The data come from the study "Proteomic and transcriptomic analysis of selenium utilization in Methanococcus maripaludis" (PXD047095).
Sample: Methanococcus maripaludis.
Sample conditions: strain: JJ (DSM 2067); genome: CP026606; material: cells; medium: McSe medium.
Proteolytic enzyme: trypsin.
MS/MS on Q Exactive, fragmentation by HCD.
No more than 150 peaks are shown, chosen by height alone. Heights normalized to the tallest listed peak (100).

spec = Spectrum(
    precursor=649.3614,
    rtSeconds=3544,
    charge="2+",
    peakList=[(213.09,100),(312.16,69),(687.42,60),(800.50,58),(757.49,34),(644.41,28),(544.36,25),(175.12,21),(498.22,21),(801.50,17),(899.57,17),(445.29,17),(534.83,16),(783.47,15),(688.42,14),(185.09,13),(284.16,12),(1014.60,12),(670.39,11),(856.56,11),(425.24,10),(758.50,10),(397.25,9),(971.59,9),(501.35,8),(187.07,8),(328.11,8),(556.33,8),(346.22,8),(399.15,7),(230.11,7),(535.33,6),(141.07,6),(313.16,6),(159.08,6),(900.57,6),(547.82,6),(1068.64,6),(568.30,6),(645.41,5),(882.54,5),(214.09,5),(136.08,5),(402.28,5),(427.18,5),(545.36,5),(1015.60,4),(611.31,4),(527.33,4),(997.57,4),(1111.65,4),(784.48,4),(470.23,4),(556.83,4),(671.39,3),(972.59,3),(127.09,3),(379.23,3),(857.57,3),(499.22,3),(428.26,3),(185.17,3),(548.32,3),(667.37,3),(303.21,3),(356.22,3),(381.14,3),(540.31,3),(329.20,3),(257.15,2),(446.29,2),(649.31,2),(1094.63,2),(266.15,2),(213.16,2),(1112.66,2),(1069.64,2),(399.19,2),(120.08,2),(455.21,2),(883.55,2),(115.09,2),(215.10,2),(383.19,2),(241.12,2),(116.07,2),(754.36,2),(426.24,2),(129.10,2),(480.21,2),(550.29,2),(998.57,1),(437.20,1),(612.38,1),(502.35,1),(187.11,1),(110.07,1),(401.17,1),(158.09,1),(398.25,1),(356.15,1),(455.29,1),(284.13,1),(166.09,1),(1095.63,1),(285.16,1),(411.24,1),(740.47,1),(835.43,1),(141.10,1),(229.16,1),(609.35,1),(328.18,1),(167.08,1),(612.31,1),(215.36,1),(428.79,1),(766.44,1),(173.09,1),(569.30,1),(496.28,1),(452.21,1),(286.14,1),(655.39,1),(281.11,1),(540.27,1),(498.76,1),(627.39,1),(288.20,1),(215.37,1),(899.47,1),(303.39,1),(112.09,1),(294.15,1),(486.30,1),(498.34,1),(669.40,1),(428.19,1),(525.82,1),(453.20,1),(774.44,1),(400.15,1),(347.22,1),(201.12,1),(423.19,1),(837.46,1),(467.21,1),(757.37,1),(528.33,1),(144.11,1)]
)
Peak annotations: 175.12 y1 +R, 303.21 y2 +K, 402.28 y3 +V, 501.35 y4 +V, 687.42 y5 +E(+57.02), 800.50 y6 +I, 899.57 y7 +V, 1014.60 y8 +D, 1111.65 y9 +P, 556.33 y9^2, 187.07 b2 +AD, 284.13 b3 +P, 399.15 b4 +D, 498.22 b5 +V, 611.31 b6 +I, 158.09 y1-NH3, 669.40 y5-H2O, 670.39 y5-NH3, 783.47 y6-NH3, 882.54 y7-NH3, 997.57 y8-NH3, 1094.63 y9-NH3, 547.82 y9-NH3^2, 381.14 b4-H2O, 480.21 b5-H2O, 159.08 a2, 470.23 a5, 312.16 int. PDV, 328.11 int. DPD, 328.18 int. DVI, 425.24 int. PDVI, 427.18 int. DPDV, 112.09 imm R-NH3, 313.16 int. PDV 13C, 400.15 b4 13C, 426.24 int. PDVI 13C, 428.19 int. DPDV 13C, 499.22 b5 13C, 502.35 y4 13C, 548.32 y9-NH3^2 13C, 556.83 y9^2 13C, 612.31 b6 13C, 671.39 y5-NH3 13C, 688.42 y5 13C, 784.48 y6-NH3 13C, 801.50 y6 13C, 883.55 y7-NH3 13C, 900.57 y7 13C, 998.57 y8-NH3 13C, 1015.60 y8 13C, 1095.63 y9-NH3 13C, 1112.66 y9 13C
Sequence: ADPDVIE(+57.02)VVKR [fairly high]
Modifications: carbamidomethylation on E7
Monoisotopic mass: 1296.7038 Da
Precursor error: +3.5 ppm
Intensity explained: 51%
Bonds covered: 9 of 10
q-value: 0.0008
Order not shown by the fragments: A1-D2